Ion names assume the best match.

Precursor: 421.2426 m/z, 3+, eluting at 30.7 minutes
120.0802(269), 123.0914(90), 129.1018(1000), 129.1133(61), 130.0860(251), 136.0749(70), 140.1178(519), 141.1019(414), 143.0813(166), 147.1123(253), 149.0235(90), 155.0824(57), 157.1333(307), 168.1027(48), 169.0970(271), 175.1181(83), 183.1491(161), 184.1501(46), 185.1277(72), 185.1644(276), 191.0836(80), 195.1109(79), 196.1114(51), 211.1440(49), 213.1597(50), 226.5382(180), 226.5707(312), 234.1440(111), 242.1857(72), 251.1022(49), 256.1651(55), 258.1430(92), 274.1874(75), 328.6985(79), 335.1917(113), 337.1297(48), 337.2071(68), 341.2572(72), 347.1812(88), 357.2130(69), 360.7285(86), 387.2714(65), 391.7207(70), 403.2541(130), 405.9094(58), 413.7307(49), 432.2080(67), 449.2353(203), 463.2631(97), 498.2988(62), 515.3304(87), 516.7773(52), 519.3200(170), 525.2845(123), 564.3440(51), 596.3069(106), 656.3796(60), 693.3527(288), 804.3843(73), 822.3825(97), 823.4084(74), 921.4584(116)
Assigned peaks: 147.1123 [y1 +K], 335.1917 [y3 +ST], 168.1027 [y3++], 449.2353 [y4 +N], 596.3069 [y5 +F], 693.3527 [y6 +P], 347.1812 [y6++], 921.4584 [y8 +VE], 525.2845 [y9++ +K], 213.1597 [b2 +VI], 341.2572 [b3 +K], 129.1018 [y1-H2O], 130.0860 [y1-NH3], 432.2080 [y4-NH3], 804.3843 [y7-H2O], 516.7773 [y9-NH3++], 185.1644 [a2], 357.2130 [int. KVE], 120.0802 [imm F]
Candidate: VIKVEPFNSTK
ID confidence: 0.99
Not ruled out: none found
Chemical formula: C58H96N14O17
Calculated mass: 1260.7078 Da
Mass error: -1.4 ppm
Intensity explained: 41%
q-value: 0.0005
Neutral mass: 1260.706 Da
Residues the ladder does not order: V1-I2, V4-E5, S9-T10

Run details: The material is from Arabidopsis thaliana. Proteolytic enzyme: trypsin. The measurements used Orbitrap Exploris 480 as the mass spectrometer and HCD for fragmentation.